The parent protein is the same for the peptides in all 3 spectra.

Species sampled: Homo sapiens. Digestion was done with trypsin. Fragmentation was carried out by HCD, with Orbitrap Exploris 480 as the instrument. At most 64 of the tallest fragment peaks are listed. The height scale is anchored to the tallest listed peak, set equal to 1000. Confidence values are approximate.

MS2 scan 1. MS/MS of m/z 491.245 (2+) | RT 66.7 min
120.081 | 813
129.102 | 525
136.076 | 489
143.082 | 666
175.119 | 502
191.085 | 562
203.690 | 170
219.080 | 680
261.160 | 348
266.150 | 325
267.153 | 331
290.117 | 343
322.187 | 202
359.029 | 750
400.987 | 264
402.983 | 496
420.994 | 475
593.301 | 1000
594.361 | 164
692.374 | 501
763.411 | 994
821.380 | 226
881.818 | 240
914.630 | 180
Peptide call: SMAVAAEFR [confident, 99%]
Peak labels:
- 120.081: immonium F
- 143.082: int AA
- 175.119: y_1
- 191.085: a_2
- 219.080: b_2
- 290.117: b_3
- 322.187: y_2
- 593.301: y_5
- 692.374: y_6
- 763.411: y_7

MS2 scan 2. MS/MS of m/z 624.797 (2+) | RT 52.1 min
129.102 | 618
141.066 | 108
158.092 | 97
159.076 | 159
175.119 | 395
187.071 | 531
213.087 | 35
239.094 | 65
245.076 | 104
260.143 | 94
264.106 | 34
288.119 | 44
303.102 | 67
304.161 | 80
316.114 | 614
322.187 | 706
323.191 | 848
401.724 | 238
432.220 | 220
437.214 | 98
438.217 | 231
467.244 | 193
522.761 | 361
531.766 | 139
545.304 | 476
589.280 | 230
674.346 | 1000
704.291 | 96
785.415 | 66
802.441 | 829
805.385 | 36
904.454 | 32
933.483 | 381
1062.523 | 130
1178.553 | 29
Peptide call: ADEMKEIQER [confident, 99%]
Peak labels:
- 158.092: y_1-17
- 159.076: a_2
- 175.119: y_1
- 187.071: b_2
- 245.076: int DE
- 260.143: int MK
- 288.119: a_3
- 304.161: y_2
- 316.114: b_3
- 401.724: y_6(2+)
- 432.220: y_3
- 467.244: y_7(2+)
- 522.761: y_8-18(2+)
- 531.766: y_8(2+)
- 545.304: y_4
- 589.280: y_9(2+)
- 674.346: y_5
- 704.291: b_6
- 785.415: y_6-17
- 802.441: y_6
- 933.483: y_7
- 1062.523: y_8

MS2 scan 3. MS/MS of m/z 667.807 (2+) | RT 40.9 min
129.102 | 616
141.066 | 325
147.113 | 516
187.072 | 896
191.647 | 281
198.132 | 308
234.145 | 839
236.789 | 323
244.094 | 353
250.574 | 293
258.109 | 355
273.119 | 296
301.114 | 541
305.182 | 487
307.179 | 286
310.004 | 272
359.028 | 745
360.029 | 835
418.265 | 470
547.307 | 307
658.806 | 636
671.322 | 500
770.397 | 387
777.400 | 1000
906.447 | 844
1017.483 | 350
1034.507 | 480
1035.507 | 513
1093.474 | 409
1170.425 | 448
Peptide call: GGGEQETQ[Deamidated]ELASK [fairly confident, 95%]
Peak labels:
- 129.102: y_1-18
- 147.113: y_1
- 187.072: int GE
- 234.145: y_2
- 244.094: int GGE
- 258.109: int EQ
- 273.119: a_4
- 301.114: b_4
- 305.182: y_3
- 418.265: y_4
- 547.307: y_5
- 658.806: p-18(2+)
- 777.400: y_7
- 906.447: y_8
- 1017.483: y_9-17
- 1034.507: y_9
- 1035.507: y_9 13C

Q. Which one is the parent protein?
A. Transcriptional regulator protein Pur-beta (PURB, Q96QR8).

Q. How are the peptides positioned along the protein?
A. GGGEQETQELASK (25-37), SMAVAAEFR (76-84), ADEMKEIQER (276-285).

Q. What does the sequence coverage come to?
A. Out of 312 residues, 32; that is 10%.